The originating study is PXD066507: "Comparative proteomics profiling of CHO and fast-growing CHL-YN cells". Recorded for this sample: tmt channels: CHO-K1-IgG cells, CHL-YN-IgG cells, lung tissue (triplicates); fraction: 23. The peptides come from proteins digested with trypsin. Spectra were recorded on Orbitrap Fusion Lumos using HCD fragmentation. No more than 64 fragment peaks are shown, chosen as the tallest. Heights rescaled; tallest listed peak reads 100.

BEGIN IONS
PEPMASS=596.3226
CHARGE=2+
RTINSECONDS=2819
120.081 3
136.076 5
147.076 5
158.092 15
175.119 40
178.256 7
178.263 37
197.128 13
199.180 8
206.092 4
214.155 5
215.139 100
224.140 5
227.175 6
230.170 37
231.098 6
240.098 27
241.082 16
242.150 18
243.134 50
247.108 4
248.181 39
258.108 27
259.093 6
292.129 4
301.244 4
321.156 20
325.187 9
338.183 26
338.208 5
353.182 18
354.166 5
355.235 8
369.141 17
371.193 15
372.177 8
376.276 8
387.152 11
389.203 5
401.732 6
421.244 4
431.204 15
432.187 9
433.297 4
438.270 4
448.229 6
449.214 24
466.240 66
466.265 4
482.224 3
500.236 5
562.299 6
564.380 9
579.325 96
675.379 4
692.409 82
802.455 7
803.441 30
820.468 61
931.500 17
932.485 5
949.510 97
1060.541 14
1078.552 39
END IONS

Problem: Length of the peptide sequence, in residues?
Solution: Peptide length = 9 residues.

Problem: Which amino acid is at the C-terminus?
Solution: Arginine, R.

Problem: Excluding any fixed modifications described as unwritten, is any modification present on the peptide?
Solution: Nope.

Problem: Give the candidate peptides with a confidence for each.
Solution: LEEQLIQYR - near certain, 99%

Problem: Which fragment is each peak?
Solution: 215.139 (a2) | 949.510 (y7) | 579.325 (y4) | 692.409 (y5) | 466.240 (y3) | 820.468 (y6) | 243.134 (b2) | 175.119 (y1) | 1078.552 (y8) | 803.441 (y6-NH3) | 240.098 (EQ-H2O internal) | 258.108 (EQ internal) | 338.183 (y2) | 449.214 (y3-NH3) | 321.156 (y2-NH3) | 353.182 (EQL-H2O internal) | 242.150 (QL internal) | 931.500 (y7-H2O) | 369.141 (EEQ-H2O internal) | 241.082 (EE-H2O internal) | 158.092 (y1-NH3) | 371.193 (EQL internal) | 1060.541 (y8-H2O) | 387.152 (EEQ internal) | 355.235 (QLI internal) | 372.177 (b3) | 199.180 (LI-CO internal) | 231.098 (EE-CO internal) | 448.229 (y3-H2O) | 259.093 (EE internal) | 227.175 (LI internal) | 562.299 (y4-NH3) | 932.485 (y7-NH3) | 214.155 (QL-CO internal) | 500.236 (b4) | 354.166 (b3-H2O) | 136.076 (immonium Y) | 292.129 (QY internal) | 675.379 (y5-NH3) | 482.224 (b4-H2O)

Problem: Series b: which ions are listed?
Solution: b2, b3 and b4.

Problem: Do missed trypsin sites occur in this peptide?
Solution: The peptide contains none.

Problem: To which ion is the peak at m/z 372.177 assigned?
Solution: The ion at m/z 372.177 is b3, corresponding to the first 3 residues (LEE), charge 1+.

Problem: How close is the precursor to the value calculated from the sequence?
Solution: Expected m/z 596.3220; deviation +0.9 ppm.